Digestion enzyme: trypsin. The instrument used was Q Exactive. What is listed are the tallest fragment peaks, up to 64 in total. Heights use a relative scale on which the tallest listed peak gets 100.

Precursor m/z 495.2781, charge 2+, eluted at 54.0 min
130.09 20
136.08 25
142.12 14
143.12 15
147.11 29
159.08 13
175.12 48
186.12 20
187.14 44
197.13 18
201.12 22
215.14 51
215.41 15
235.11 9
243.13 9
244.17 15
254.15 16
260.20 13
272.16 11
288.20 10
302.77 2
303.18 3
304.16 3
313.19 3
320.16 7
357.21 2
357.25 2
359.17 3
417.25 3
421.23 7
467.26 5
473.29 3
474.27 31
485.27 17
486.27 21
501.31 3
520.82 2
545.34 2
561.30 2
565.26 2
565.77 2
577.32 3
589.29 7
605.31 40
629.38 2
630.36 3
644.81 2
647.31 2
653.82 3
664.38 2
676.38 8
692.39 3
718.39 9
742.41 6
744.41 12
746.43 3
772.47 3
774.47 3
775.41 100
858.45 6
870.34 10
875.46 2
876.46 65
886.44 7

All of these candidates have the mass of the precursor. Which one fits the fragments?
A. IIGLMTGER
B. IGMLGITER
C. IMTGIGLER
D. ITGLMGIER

ITGLMGIER, option D.

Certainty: 0.99
Matched peaks: 175.12 is y1+, 304.16 is y2+, 417.25 is y3+, 474.27 is y4+, 605.31 is y5+, 718.39 is y6+, 775.41 is y7+, 876.46 is y8+, 215.14 is b2+, 272.16 is b3+, 858.45 is y8-H2O+, 197.13 is b2-H2O+, 254.15 is b3-H2O+, 187.14 is a2+, 244.17 is a3+, 486.27 is parent-H2O++, 159.08 is int(TG), 243.13 is int(IE), 359.17 is int(GLMG)